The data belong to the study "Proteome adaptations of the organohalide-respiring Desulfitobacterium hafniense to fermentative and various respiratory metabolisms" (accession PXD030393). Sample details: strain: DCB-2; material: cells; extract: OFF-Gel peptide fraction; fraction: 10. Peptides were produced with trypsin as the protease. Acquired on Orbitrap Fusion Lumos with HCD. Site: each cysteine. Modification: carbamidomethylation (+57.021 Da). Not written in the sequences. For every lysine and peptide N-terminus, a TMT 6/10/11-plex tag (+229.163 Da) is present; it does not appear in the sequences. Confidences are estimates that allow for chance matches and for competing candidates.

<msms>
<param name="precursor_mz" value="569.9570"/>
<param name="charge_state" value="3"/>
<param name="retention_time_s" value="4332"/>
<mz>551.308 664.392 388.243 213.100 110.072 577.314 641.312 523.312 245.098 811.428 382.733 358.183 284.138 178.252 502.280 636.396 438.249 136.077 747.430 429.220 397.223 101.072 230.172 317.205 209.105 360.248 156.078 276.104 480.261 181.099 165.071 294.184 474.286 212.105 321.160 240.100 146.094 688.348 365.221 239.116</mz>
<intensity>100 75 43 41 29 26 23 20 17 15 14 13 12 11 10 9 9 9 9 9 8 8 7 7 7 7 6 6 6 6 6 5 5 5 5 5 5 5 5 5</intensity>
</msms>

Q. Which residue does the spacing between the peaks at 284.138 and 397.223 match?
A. The residue mass of leucine or isoleucine (L/I) is 113.084, which matches the gap of 113.085.

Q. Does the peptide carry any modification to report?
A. Yes. To report: oxidation on M5 and oxidation on M9.

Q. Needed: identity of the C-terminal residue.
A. Residue: glycine (G).

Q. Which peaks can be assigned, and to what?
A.
b3 551.308
b4 664.392
b2 388.243
y2 213.100
immonium H 110.072
y6-64 577.314
y6 641.312
a3 523.312
int PM[Oxidation] 245.098
b5 811.428
int PM[Oxidation]L 358.183
y3 284.138
a4 636.396
immonium Y 136.077
b5-64 747.430
int PM[Oxidation]LA 429.220
y4 397.223
immonium Q 101.072
cleaved tag 230.172
b1 317.205
int AH 209.105
a2 360.248
int M[Oxidation]Q 276.104
y5-64 480.261
y6^2 321.160

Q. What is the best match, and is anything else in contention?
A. SAYLM[Oxidation]QQPM[Oxidation]LAHG
ID confidence: 99%

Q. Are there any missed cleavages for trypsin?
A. No, none.